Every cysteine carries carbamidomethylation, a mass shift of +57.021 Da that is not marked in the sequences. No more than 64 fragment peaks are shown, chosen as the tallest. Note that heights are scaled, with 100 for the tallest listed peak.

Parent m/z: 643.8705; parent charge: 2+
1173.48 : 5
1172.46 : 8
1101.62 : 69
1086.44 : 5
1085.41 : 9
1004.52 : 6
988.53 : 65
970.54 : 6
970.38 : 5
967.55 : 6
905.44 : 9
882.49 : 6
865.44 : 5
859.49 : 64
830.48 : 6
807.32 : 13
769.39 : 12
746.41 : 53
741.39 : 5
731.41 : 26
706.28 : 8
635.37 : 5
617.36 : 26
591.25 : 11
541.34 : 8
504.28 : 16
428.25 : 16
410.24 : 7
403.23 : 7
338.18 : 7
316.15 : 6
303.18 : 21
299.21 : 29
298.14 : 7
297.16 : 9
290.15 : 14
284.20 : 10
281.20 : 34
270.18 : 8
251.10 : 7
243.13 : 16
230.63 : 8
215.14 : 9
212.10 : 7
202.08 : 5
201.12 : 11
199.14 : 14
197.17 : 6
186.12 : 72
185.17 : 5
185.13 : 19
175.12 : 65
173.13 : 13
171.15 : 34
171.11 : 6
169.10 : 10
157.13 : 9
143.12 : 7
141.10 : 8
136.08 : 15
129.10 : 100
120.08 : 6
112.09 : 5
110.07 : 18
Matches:
* GKLEIELTVER, 0.99
Modified residues: none
Elemental formula: C56H99N15O19
Calculated mass: 1285.7242 Da
Matched intensity: 54%
Source protein: DNA-directed RNA polymerase subunit alpha (rpoA, Q0RRP3)
Protein positions: 132-142
Taxon: Frankia alni
Measured neutral mass: 1285.726 Da
Order taken from the database: G1-K2, V9-E10
Identified fragments:
- 175.12: y1
- 403.23: y3
- 504.28: y4
- 617.36: y5
- 746.41: y6
- 859.49: y7
- 988.53: y8
- 1101.62: y9
- 186.12: b2
- 299.21: b3
- 428.25: b4
- 541.34: b5
- 169.10: b2-17
- 281.20: b3-18
- 410.24: b4-18
- 173.13: internal TV-28
- 201.12: internal TV
- 215.14: internal LT
- 243.13: internal LE
- 112.09: immonium R-17

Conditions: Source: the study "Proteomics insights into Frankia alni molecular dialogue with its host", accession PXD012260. Taxon: Frankia alni ACN14a. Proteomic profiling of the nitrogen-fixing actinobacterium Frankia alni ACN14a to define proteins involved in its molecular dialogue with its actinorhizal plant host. Conditions of this sample: strain: ACN14a. Digestion of the proteins employed trypsin. Measured on Q Exactive.